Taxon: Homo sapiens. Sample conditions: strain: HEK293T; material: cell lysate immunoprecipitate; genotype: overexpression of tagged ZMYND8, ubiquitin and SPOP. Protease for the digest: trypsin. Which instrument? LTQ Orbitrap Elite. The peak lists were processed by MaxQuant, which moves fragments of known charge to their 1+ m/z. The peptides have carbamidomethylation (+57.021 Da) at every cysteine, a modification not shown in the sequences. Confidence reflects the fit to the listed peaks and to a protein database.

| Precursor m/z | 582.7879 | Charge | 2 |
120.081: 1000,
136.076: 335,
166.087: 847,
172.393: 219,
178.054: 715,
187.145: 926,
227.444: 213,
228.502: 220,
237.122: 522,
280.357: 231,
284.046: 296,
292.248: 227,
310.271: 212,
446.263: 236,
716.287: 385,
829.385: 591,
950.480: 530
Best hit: THSDQFLVAF
Assignment confidence: fairly high
Mods: none
Formula: C54H77N13O16
Bond coverage: 4 of 9
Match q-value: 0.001
Protein match: ATP synthase F(1) complex subunit gamma, mitochondrial (ATP5F1C, P36542)
Residues: 144-153
Specificity: one end was not made by the enzyme
Stretches of unproven order: T1-F6
Matched peaks:
immonium F 120.081
y1 166.087
b7 829.385
y2 237.122
b6 716.287